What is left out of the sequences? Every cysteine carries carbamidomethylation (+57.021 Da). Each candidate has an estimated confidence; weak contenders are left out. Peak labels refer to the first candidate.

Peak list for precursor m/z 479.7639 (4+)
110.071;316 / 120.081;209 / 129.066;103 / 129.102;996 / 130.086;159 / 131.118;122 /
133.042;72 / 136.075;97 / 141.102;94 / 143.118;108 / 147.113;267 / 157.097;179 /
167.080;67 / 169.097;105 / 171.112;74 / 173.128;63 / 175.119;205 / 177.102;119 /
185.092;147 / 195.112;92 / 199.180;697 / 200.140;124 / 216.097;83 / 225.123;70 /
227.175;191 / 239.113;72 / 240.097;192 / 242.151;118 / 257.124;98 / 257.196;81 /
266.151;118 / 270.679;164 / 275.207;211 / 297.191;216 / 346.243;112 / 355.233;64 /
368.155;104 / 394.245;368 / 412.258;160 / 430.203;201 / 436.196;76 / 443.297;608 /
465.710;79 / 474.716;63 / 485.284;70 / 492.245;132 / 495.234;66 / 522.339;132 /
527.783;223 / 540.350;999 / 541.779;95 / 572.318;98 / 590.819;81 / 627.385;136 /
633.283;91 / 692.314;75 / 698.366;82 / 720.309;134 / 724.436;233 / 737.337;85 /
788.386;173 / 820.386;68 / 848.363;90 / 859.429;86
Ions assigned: {"y1+": 147.113, "y2+": 275.207, "y3+": 346.243, "y4+": 443.297, "y5+": 540.350, "y5++": 270.679, "y6+": 627.385, "y7+": 724.436, "y7+++": 242.151, "b2+": 227.175, "b3+": 355.233, "y1-H2O+": 129.102, "y1-NH3+": 130.086, "y2-H2O+": 257.196, "a2+": 199.180, "int PPA": 266.151, "int PAK": 297.191, "int PPAK": 394.245, "H immonium": 110.071}
Likeliest peptide: ILQQQQHSQTPSPPAKK, confident
Precursor error: -0.6 ppm
Matched intensity: 55%
Observed mass: 1915.026 Da

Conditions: Tandem mass spectra were obtained by HCD. Material: synthetic peptides.